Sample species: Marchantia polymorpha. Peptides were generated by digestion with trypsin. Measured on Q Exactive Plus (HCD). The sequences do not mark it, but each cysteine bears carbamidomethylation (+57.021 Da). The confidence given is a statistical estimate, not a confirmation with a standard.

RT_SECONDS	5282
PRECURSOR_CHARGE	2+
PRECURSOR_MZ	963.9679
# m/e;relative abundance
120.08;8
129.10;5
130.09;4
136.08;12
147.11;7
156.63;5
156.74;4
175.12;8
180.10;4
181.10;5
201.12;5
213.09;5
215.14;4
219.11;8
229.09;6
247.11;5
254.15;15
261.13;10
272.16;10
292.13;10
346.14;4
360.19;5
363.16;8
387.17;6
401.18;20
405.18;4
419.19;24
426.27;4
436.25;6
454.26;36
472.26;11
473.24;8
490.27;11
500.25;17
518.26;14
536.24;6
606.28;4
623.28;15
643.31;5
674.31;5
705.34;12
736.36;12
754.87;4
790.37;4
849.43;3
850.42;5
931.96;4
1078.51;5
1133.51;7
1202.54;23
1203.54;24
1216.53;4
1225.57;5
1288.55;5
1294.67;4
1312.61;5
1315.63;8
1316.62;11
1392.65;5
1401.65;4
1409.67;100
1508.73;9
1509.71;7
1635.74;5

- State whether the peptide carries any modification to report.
  Yes. To be listed: oxidation on M4.

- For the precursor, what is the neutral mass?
  1925.921 Da, where the mass equals 2 times (m/z − 1.00728).

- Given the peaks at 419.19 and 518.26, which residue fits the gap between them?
  That is a gap of 99.07, so it matches valine (V) (residue mass 99.07).

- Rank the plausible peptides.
  GTLM[+15.9949]VPSFDNILSGCTAK - 0.99

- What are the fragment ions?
  1409.67	y13
454.26	b5-64
419.19	b4
401.18	b4-18
500.25	b5-18
623.28	y6
254.15	b3-18
518.26	b5
705.34	y13^2
736.36	y7
490.27	a5
272.16	b3
261.13	internal-LM[+15.9949]
1508.73	y14
219.11	internal-M[+15.9949]V-28
473.24	y9-18^2
120.08	F immonium
147.11	y1
536.24	y5
1225.57	y11
360.19	internal-LM[+15.9949]V
674.31	internal-PSFDNI
1312.61	y12
201.12	y2-17
129.10	y1-18
1078.51	y10
247.11	internal-M[+15.9949]V
1392.65	y13-17
130.09	y1-17
931.96	p-64^2
215.14	internal-TL
754.87	y14^2
849.43	b8

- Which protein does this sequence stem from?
  Uncharacterized protein (AXG93_3017s1400, A0A176WH10), residues 316 to 333; the same sequence is also encoded elsewhere (other genes: 1).

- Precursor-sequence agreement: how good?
  By calculation the m/z is 963.9686, which means an error of -0.7 ppm.

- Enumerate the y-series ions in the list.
  y1, y5, y6, y7, y10, y11, y12, y13 and y14.